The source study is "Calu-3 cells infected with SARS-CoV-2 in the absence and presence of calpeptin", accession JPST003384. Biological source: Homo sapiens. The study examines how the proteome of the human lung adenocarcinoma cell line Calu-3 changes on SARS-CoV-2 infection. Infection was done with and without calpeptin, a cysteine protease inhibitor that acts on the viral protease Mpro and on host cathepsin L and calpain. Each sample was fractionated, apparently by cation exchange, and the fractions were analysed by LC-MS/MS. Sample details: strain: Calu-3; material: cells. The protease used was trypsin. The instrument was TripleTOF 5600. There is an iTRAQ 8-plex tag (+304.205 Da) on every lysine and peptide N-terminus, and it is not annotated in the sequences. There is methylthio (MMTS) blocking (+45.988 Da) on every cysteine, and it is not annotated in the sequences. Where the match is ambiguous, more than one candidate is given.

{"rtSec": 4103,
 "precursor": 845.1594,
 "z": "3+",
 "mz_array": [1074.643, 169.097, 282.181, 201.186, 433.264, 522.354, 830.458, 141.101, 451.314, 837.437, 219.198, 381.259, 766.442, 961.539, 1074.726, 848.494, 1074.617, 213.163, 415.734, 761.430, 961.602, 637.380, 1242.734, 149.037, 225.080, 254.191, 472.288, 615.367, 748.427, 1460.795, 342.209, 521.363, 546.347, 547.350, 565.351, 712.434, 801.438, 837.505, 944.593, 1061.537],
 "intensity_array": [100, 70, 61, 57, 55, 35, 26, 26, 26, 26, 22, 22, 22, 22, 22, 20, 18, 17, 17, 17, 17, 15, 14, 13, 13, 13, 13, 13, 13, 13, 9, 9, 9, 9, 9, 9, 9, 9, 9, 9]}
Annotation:
b7 1074.643
int(LPA) 282.181
b1 433.264
y2 522.354
b5-H2O 830.458
y1 451.314
b5 848.494
y3 637.380
b9 1242.734
b3-H2O 615.367
y4-H2O 748.427
b2 546.347
Possible sequences:
1. QLSQSLLPAIVELAEDAK: 0.90
Modified residues: only the fixed ones | Molecular formula: C99[13C]14H193N27[15N]2O35 | Monoisotopic mass: 2532.4624 Da | Share of listed intensity explained: 43% | Neutral mass: 2532.456 Da